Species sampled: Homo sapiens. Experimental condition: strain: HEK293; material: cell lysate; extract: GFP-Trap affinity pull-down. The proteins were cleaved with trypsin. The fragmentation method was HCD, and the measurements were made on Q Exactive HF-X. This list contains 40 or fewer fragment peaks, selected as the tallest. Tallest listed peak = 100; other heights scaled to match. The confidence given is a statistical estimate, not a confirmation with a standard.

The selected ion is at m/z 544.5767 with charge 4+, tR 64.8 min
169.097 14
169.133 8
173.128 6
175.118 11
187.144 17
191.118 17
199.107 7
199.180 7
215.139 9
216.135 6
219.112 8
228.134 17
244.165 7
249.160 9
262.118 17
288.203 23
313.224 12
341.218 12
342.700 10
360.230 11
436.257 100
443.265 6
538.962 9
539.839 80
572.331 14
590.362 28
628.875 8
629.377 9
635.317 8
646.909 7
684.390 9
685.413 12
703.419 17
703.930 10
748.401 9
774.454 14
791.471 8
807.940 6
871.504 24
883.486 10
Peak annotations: y1 +R (175.118), y2 +I (288.203), y9 2+ (539.839), y9 3+ (360.230), y10 2+ +T (590.362), y11 2+ +L (646.909), y12 2+ +N (703.930), b8 (883.486), b16-NH3 2+ (871.504), a2 (173.128)
Peptide call: LSKPTLENLTPVVLRPEIR 90%
Modified residues: none | Theoretical neutral mass: 2174.2787 Da | Share of listed intensity explained: 34% | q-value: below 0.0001 | Neutral mass: 2174.278 Da